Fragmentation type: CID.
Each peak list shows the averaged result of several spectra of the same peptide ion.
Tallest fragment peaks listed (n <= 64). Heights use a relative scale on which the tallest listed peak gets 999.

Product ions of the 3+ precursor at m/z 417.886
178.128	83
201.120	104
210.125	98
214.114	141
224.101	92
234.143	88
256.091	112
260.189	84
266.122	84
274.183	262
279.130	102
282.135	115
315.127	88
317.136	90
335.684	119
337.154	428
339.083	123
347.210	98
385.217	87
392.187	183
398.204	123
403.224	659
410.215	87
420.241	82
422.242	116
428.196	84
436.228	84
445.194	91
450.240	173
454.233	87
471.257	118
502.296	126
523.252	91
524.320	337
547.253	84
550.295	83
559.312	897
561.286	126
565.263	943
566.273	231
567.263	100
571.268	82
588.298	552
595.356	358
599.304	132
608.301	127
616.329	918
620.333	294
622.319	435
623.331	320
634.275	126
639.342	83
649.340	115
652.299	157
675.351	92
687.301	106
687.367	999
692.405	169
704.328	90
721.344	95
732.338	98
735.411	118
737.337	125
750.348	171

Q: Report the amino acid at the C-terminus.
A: It is arginine (R).

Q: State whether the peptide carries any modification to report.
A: No, none.

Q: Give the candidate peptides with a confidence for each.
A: HGAALDAGGVEVR 99%

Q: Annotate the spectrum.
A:
  274.183 y2
  403.224 y3
  502.296 y4
  559.312 y5
  616.329 y6
  687.367 y7
  266.122 b3
  337.154 b4
  450.240 b5
  565.263 b6
  750.348 b9
  385.217 y3-18
  599.304 y6-17
  547.253 b6-18
  732.338 b9-18
  422.242 a5
  214.114 int(GGV)
  566.273 b6 M+1

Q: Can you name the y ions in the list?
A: y2, y3, y4, y5, y6 and y7.

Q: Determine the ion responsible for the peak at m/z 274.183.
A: m/z 274.183: y2, the last 2 residues (VR), charge 1+.

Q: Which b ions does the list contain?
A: b3, b4, b5, b6 and b9.

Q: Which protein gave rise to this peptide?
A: Malate synthase, glyoxysomal (LIP, P49081), residues 476 to 488.